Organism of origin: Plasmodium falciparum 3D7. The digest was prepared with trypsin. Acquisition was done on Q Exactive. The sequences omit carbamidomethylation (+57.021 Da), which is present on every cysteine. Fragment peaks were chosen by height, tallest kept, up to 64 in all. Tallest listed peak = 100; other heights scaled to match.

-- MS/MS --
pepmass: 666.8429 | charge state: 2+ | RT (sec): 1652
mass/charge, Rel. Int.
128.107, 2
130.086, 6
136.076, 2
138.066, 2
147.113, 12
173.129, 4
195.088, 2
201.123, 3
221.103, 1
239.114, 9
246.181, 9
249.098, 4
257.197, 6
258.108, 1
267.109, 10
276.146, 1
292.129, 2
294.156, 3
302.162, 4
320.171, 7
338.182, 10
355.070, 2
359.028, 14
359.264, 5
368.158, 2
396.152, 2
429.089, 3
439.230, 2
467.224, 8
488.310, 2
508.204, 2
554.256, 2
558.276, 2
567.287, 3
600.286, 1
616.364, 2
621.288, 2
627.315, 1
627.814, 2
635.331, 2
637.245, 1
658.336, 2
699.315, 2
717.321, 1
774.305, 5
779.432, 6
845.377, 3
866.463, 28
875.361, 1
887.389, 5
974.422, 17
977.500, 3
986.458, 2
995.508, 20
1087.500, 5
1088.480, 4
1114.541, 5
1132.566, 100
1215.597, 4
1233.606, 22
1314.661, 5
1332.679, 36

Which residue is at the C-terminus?
K, lysine.

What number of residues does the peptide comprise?
It contains 11 residues.

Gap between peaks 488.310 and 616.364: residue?
Here the gap is 128.054, a match for glutamine (Q) with its residue mass of 128.059.

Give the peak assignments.
| m/z | ion |
|---|---|
| 147.11 | y1 +K |
| 246.18 | y2 +V |
| 359.26 | y3 +L |
| 488.31 | y4 +E |
| 616.36 | y5 +Q |
| 779.43 | y6 +Y |
| 866.46 | y7 +S |
| 995.51 | y8 +E |
| 1132.57 | y9 +H |
| 1233.61 | y10 +T |
| 201.12 | b2 +VT |
| 338.18 | b3 +H |
| 467.22 | b4 +E |
| 554.26 | b5 +S |
| 717.32 | b6 +Y |
| 845.38 | b7 +Q |
| 974.42 | b8 +E |
| 1087.50 | b9 +L |
| 130.09 | y1-NH3 |
| 977.50 | y8-H2O |
| 1114.54 | y9-H2O |
| 558.28 | y9-NH3^2 |
| 1215.60 | y10-H2O |
| 320.17 | b3-H2O |
| 699.32 | b6-H2O |
| 173.13 | a2 |
| 439.23 | a4 |
| 658.34 | prec-NH3^2 |
| 1332.68 | prec |
| 221.10 | internal-TH-H2O |
| 239.11 | internal-TH |
| 249.10 | internal-HE-H2O |
| 258.11 | internal-QE |
| 267.11 | internal-HE |
| 292.13 | internal-YQ |
| 368.16 | internal-THE |
| 508.20 | internal-ESYQ |
| 136.08 | Imm-Y |

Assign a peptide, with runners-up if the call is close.
VTHESYQELVK
Probability correct: 0.99

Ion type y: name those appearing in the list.
y1, y2, y3, y4, y5, y6, y7, y8, y9 and y10.